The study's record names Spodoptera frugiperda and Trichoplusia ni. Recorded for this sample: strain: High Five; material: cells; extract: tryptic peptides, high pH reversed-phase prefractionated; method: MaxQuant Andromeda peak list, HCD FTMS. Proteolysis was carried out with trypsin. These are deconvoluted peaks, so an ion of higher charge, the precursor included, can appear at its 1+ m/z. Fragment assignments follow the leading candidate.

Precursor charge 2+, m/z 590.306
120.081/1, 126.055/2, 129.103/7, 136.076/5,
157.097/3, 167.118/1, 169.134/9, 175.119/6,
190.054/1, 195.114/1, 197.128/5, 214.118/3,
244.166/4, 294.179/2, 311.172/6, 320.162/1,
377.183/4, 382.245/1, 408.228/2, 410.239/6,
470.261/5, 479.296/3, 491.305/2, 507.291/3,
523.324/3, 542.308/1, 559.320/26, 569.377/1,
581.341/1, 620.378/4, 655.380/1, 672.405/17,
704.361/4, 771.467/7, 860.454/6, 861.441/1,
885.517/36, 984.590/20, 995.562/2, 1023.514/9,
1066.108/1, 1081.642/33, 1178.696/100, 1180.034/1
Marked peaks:
244.166,y2
470.261,y4
704.361,y6
860.454,y8
1023.514,y9
157.097,b1
320.162,b2
377.183,b3
129.103,a1
120.081,imm F
136.076,imm Y
Possible sequences:
1. [+43.0058]-IYGVSFPEPK: 40%
Precursor neutral mass: 1178.597 Da